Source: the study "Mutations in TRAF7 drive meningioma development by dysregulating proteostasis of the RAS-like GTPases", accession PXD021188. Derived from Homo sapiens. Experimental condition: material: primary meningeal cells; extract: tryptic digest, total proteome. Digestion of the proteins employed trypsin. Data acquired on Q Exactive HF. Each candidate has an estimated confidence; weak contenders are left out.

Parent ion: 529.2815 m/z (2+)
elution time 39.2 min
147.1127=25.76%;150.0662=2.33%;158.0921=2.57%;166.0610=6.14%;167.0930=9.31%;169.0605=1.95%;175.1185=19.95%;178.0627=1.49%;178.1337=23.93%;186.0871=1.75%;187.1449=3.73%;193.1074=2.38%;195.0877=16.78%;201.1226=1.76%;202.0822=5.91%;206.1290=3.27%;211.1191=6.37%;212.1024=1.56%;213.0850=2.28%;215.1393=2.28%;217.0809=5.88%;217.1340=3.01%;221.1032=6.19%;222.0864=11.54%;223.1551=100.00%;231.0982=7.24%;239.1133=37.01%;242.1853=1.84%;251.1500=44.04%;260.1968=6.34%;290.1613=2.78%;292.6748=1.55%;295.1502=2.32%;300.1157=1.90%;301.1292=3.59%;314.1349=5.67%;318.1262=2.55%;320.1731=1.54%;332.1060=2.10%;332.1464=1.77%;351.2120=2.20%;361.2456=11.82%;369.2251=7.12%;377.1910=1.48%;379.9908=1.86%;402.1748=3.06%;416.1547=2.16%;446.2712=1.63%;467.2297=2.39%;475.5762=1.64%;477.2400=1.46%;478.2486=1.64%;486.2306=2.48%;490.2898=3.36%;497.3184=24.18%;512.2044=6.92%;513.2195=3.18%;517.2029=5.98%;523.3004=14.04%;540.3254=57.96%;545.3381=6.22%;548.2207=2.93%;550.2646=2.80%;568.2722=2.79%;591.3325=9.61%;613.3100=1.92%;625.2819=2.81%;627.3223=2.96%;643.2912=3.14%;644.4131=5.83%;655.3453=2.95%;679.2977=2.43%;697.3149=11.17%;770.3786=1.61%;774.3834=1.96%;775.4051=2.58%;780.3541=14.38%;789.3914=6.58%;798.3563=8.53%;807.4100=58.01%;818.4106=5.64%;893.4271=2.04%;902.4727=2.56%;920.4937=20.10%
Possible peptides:
* HISETETLK (0.99)
Modified residues: none; Molecular formula: C45H76N12O17; Error: +3.1 ppm; Share of listed intensity explained: 50%; Bond coverage: 7 of 8; Source protein: A-kinase anchor protein 9 (AKAP9, Q99996); Species: Homo sapiens; Order not shown by the fragments: S3-E4
Fragment matches:
223.1551: a2
807.4100: y7
251.1500: b2
147.1127: y1
920.4937: y8
780.3541: b7-H2O
361.2456: y3
697.3149: b6
591.3325: y5
798.3563: b7
231.0982: internal-ET
789.3914: y7-H2O
260.1968: y2
217.0809: internal-SE
314.1349: internal-TET-H2O
187.1449: internal-TL-CO
490.2898: y4
550.2646: b5-H2O
568.2722: b5
679.2977: b6-H2O
467.2297: b4
213.0850: internal-ET-H2O
215.1393: internal-TL
242.1853: y2-H2O
332.1464: internal-TET
201.1226: internal-IS
320.1731: b3-H2O